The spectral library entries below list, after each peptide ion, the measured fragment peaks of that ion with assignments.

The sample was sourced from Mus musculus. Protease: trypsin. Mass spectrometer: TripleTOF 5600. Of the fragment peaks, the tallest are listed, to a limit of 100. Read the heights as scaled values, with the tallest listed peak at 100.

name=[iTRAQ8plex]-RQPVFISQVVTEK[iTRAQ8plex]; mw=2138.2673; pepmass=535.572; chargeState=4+
|M/Z|int %|ion|
|-----|-----|-----|
|101.0684|4||
|110.0695|21||
|129.0636|3||
|129.1013|5||
|136.0740|3||
|139.0863|4||
|141.0949|8||
|143.1000|7||
|145.1016|12||
|147.1072|5||
|159.0910|5||
|159.1032|4||
|160.0861|19||
|162.0926|7||
|163.1135|4||
|171.0570|4||
|172.1179|3||
|173.1262|4|internal IS-CO|
|175.1178|5||
|183.1112|5|internal IS-H2O|
|201.1202|5|internal IS|
|201.1811|33||
|203.1004|8|internal TE-CO|
|203.1806|15||
|205.1897|6||
|213.0834|4||
|215.1178|5||
|216.0972|4|internal SQ|
|219.1916|20||
|221.1936|9||
|223.1992|5||
|231.0970|4|internal TE|
|233.1317|3||
|233.1655|4||
|295.1850|3|b2++|
|298.1624|4||
|305.2032|4||
|305.2086|16|whole tag|
|323.2164|8||
|418.2899|4||
|418.3046|4||
|431.2586|10||
|440.2764|6|y5++|
|451.3129|54|y1|
|461.3107|10|b1|
|466.2758|6||
|544.3384|4||
|546.2906|4||
|561.3660|4|a2|
|562.3493|8|y2-H2O|
|566.3467|6||
|572.3429|11|b2-NH3|
|579.3599|3||
|580.3533|21|y2|
|580.3730|8||
|589.3649|4|b2|
|590.3854|4||
|604.3877|4||
|607.8695|3||
|621.3653|5||
|630.3668|3||
|637.3904|5||
|680.4104|9|b9++|
|681.4025|56|y3|
|686.4175|9|b3|
|709.3592|3||
|757.4965|11|a4|
|757.4993|23||
|762.3871|3||
|768.4498|5|b4-NH3|
|768.4832|4||
|780.4723|9|y4|
|780.4941|7||
|785.4866|18||
|785.4890|29|b4|
|785.5133|5||
|856.4236|3||
|887.5533|5||
|904.5645|25|a5|
|915.5357|3|b5-NH3|
|932.5577|100|b5|
|1017.6412|5|a6|
|1017.6644|6||
|1045.6442|32|b6|
|1104.6799|5|a7|
|1114.6464|11||
|1114.6608|38|b7-H2O|
|1114.6807|16||
|1132.6769|25|b7|
|1132.6837|12||
|1149.7000|21||
|1149.7542|3||
|1232.7135|3||
|1232.7378|8|a8|
|1232.7683|7||
|1242.7219|27|b8-H2O|
|1242.7705|5||
|1260.7200|3||
|1260.7308|40|b8|
|2138.1594|5||
Chance of being right: 99%

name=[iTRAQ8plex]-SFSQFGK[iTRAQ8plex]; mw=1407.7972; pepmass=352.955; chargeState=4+
|M/Z|int %|ion|
|-----|-----|-----|
|100.0804|6||
|101.0713|7|imm(Q)|
|101.0857|4||
|102.0819|4||
|103.0544|30||
|104.0538|6||
|104.0874|4||
|105.0657|11||
|129.1028|14||
|130.0873|13||
|131.0936|4||
|132.0832|5||
|138.6093|4||
|139.0863|5||
|141.0984|17||
|143.1019|15||
|144.0815|5||
|144.1106|3||
|145.1050|17||
|147.1101|17||
|149.1163|6||
|160.0880|18||
|162.0946|9||
|163.1121|5||
|165.1188|3||
|167.1079|3||
|169.1164|5||
|170.0979|5||
|172.0732|4||
|177.1015|8||
|181.0623|12||
|186.0923|11||
|186.1514|4||
|188.1107|3||
|188.1509|18||
|190.1535|12||
|192.1590|4||
|198.0873|4||
|199.0715|4||
|201.1829|88||
|203.1830|31||
|204.1343|9||
|205.0978|5||
|205.1904|18||
|207.1128|18||
|215.1209|7||
|216.0967|7||
|217.0988|9||
|219.1921|38||
|221.1967|14||
|223.2001|7||
|226.1620|4|y1++|
|227.1233|4||
|230.1290|9||
|231.1137|25||
|233.1335|3||
|235.1083|4||
|247.1595|4||
|258.1232|4||
|259.1083|8||
|271.1093|8||
|290.1531|10||
|291.1292|3||
|293.1345|3||
|304.1310|4||
|304.2245|7||
|305.2092|76||
|305.2102|12|whole tag|
|317.1989|6||
|318.1440|3||
|321.2117|4||
|328.1283|3||
|362.2343|10||
|364.2479|10|a1|
|373.2076|7||
|373.2375|4||
|373.2461|8||
|374.2325|100||
|391.2464|4||
|392.2433|76|b1|
|433.2696|10||
|451.3159|33|y1|
|452.2432|5||
|462.2382|4||
|493.3049|8||
|507.3354|3||
|508.3375|61|y2|
|511.3154|19|a2|
|521.3004|13|b2-H2O|
|539.3102|20|b2|
|598.3552|3||
|608.3340|14|b3-H2O|
|625.3563|3||
|626.3350|3||
|626.3597|4||
|643.3714|4||
|655.4021|10|y3|
|655.4213|3||
|754.4013|3|b4|
|766.4406|6|y4-NH3|
Chance of being right: 99%

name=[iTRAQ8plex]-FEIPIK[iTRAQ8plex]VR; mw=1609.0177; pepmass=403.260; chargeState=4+
|M/Z|int %|ion|
|-----|-----|-----|
|112.0840|6||
|129.0978|6||
|139.0893|8||
|141.0941|11||
|143.1015|35||
|145.1004|30||
|145.1134|8||
|147.1062|10||
|149.1157|7||
|153.1064|52||
|153.1225|7||
|158.0910|11|y1-NH3|
|160.0878|23||
|161.1119|8||
|162.0950|12||
|163.1107|15||
|171.0594|7||
|171.1371|40||
|172.1216|7||
|174.1311|12||
|175.1199|43|y1|
|183.1475|25||
|183.1612|7||
|187.1420|7||
|188.1450|12||
|197.1248|7||
|201.1806|80||
|202.1110|7||
|203.1835|20||
|205.1891|8||
|206.1211|8||
|211.1459|8||
|215.1375|8||
|219.1882|26||
|221.1932|12||
|231.1907|7||
|233.1643|9||
|249.1208|7||
|257.1602|10|y2-NH3|
|274.1868|15|y2|
|284.1860|6||
|297.1606|17||
|304.2152|9||
|304.2301|10||
|305.2097|36|whole tag|
|314.1835|13||
|317.2023|11||
|322.2269|7||
|323.2149|8||
|324.2098|6||
|385.2604|7||
|410.3202|5||
|424.2779|27|a1|
|424.3029|11||
|428.2309|9||
|434.2461|5||
|438.3122|6||
|441.2597|8||
|451.2709|9||
|451.3112|9||
|452.2787|100|b1|
|458.8361|7||
|461.3013|13||
|502.3491|6||
|504.3672|7||
|546.3272|7||
|546.3776|9||
|553.3035|8||
|553.3210|15|a2|
|553.3423|14||
|564.3947|5||
|574.3911|5||
|581.3187|68|b2|
|581.3417|11||
|581.3650|5||
|582.3102|8||
|595.4033|8||
|600.4144|7||
|612.4213|29||
|643.4387|6|internal PIK[iTRAQ8plex]|
|646.4600|5||
|650.3538|14||
|677.4715|5||
|689.4335|6||
|698.4413|14||
|706.4816|10||
|706.4862|12|y3|
|714.5021|5||
|754.5005|5||
|756.5129|18||
|758.4965|8||
|768.5069|8||
|770.5162|13||
|772.5282|15||
|774.5267|27||
|774.5562|6||
|819.5519|10||
|819.5663|8|y4|
|916.6163|14||
|916.6217|78|y5|
Chance of being right: 99%

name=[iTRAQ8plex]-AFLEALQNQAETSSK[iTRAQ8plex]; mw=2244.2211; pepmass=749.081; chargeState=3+
|M/Z|int %|ion|
|-----|-----|-----|
|139.0879|8||
|141.0957|16||
|143.0964|22||
|143.1096|15||
|145.1071|17||
|147.1107|13||
|159.1047|15||
|160.0900|18||
|161.1087|14||
|175.1201|28||
|201.1820|47||
|203.1877|17||
|205.1935|15||
|213.0829|8||
|213.0958|14||
|219.1928|36||
|221.1954|23||
|223.2040|10||
|225.0970|7||
|226.0852|13||
|242.1543|8||
|243.1110|19||
|243.1421|12||
|272.1590|7||
|302.1429|8||
|304.2286|10||
|305.2131|26|whole tag|
|337.1180|13||
|371.1726|10||
|376.2497|61|b1|
|383.2248|8||
|383.7202|8||
|408.1726|8||
|418.2833|14||
|418.2971|46||
|418.3167|12||
|450.2762|16||
|451.3196|34|y1|
|459.1572|18||
|495.3208|19|a2|
|523.3134|49|b2|
|531.3683|13||
|531.3869|18||
|538.3476|31|y2|
|538.3702|8||
|602.4150|10||
|608.4031|14|a3|
|625.3818|28|y3|
|625.3979|24||
|629.8479|13||
|633.3883|8||
|636.3859|33||
|636.3979|8||
|636.4029|37|b3|
|660.3723|8||
|684.4184|7||
|689.3893|15||
|701.4435|11||
|725.4454|10||
|726.4219|28|y4|
|726.4450|22||
|737.4506|10|a4|
|743.4413|16||
|758.4565|9||
|758.4834|7||
|765.4066|11||
|765.4370|58|b4|
|765.4576|55||
|776.4896|11||
|788.4566|10||
|808.4834|12|a5|
|836.4689|100||
|836.4722|15||
|836.4897|85|b5|
|839.4973|9||
|855.4700|26|y5|
|855.5112|9||
|856.5356|16||
|882.5184|33||
|899.5497|10||
|921.5746|12|a6|
|926.5142|17|y6|
|949.5585|27|b6|
|949.5991|16||
|950.5448|8||
|950.5823|10||
|971.5264|10||
|988.5612|19||
|994.6058|11||
|1012.6312|46||
|1012.6716|12||
|1077.6274|32|b7|
|1168.6062|9|y8|
|1191.6589|9|b8|
|1234.6100|10||
|1234.6550|8||
|1319.7292|8|b9|
|1453.7816|7||
|1716.8805|9||
|1828.9696|22||
Chance of being right: 99%

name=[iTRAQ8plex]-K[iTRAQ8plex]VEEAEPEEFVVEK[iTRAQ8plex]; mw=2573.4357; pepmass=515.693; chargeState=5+
|M/Z|int %|ion|
|-----|-----|-----|
|102.0554|21|imm(E)|
|103.0522|9||
|110.0697|14||
|129.1006|9||
|130.0492|7||
|130.0849|9||
|141.0917|13||
|141.0997|18||
|143.0983|24||
|143.1089|8||
|145.1056|30||
|147.1071|23||
|153.1066|15||
|159.1039|10||
|160.0861|26||
|161.1088|14||
|163.1097|9||
|171.1474|6||
|187.1249|7||
|188.1503|7||
|199.1080|50||
|201.1224|14||
|201.1814|100||
|203.1818|35||
|205.1872|15||
|209.0896|9||
|215.1217|9||
|219.1486|15||
|219.1914|53||
|221.1931|20||
|223.1984|9||
|227.1006|61||
|229.1160|13||
|231.0955|9||
|231.1122|9||
|233.1278|7||
|241.0795|21||
|249.1185|9||
|258.1425|9||
|259.0912|21||
|277.1143|6||
|304.2203|9||
|305.2081|30||
|322.2396|7||
|323.2170|7||
|328.1485|8||
|338.1340|14|internal EPE-H2O|
|344.1640|14||
|356.1444|70|internal EPE|
|362.1768|8||
|368.7579|11||
|369.2557|74|b1++|
|388.1461|7|internal EEF-H2O|
|388.2805|6||
|401.1598|8||
|404.2920|9||
|406.1566|7|internal EEF|
|418.2910|14||
|433.3036|7|y1-H2O|
|440.2812|9||
|450.3156|9||
|451.3140|81|y1|
|469.3127|8||
|475.2186|14||
|482.8116|9||
|483.3128|36|b3++|
|503.2115|35|internal PEEF|
|504.3780|6||
|519.3137|7||
|533.8328|12||
|537.3392|9||
|547.3318|10||
|547.8348|50|b4++|
|562.3451|28|y2-H2O|
|574.2841|12||
|579.3586|8||
|580.3572|61|y2|
|583.3521|27|b5++|
|602.2783|11|internal PEEFV|
|647.8743|48|b6++|
|661.4084|10|y3-H2O|
|661.4309|7||
|679.4242|37|y3|
|709.5060|7|a1|
|737.4821|8||
|737.5121|10|b1|
|760.9199|12|b8++|
|778.4880|8|y4|
|790.4568|16||
|808.5819|16|a2|
|825.4438|14|b9++|
|836.5767|26|b2|
|861.4882|6||
|990.5390|10||
|1065.7002|9||
|1094.6720|6|b4|
|1165.7047|8|b5|
|1266.7496|12|a6|
|1294.7473|12|b6|
|1391.7922|6|b7|
Chance of being right: 99%